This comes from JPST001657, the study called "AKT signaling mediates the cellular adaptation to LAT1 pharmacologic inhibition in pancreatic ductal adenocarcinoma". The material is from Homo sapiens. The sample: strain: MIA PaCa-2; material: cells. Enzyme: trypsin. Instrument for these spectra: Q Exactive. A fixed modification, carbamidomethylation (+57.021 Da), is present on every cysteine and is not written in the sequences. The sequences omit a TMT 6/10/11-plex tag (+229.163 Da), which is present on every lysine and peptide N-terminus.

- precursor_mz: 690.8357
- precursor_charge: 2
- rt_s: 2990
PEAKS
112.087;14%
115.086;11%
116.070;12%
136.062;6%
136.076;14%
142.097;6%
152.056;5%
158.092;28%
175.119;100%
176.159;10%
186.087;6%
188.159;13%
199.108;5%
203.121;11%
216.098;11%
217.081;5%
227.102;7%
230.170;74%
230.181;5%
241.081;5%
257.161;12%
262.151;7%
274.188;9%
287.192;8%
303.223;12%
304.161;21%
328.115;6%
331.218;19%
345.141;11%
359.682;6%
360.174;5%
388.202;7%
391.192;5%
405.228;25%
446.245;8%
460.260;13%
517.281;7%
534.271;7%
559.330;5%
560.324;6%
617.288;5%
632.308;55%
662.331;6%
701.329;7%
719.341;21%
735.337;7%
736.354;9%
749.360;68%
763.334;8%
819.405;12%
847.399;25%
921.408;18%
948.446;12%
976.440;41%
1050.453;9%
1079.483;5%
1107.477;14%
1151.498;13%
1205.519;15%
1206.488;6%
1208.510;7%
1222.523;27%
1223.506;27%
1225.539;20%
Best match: TEGDSQEMVR
Match confidence: 99%
PTMs: only the fixed ones; Error: +1.1 ppm; Matched intensity: 65%; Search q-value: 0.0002; Protein match: Inhibitor of nuclear factor kappa-B kinase subunit beta (IKBKB, O14920); Position in protein: 583-592; Species: Homo sapiens; Measured neutral mass: 1379.657 Da
Fragment assignments:
175.119,y1
274.188,y2
405.228,y3
534.271,y4
662.331,y5
749.360,y6
921.408,y8
1050.453,y9
331.218,b1
460.260,b2
517.281,b3
632.308,b4
719.341,b5
847.399,b6
976.440,b7
1107.477,b8
158.092,y1-NH3
257.161,y2-NH3
388.202,y3-NH3
701.329,b5-H2O
303.223,a1
819.405,a6
948.446,a7
1079.483,a8
216.098,internal-SQ
345.141,internal-SQE
112.087,immonium R-NH3
230.170,tag ion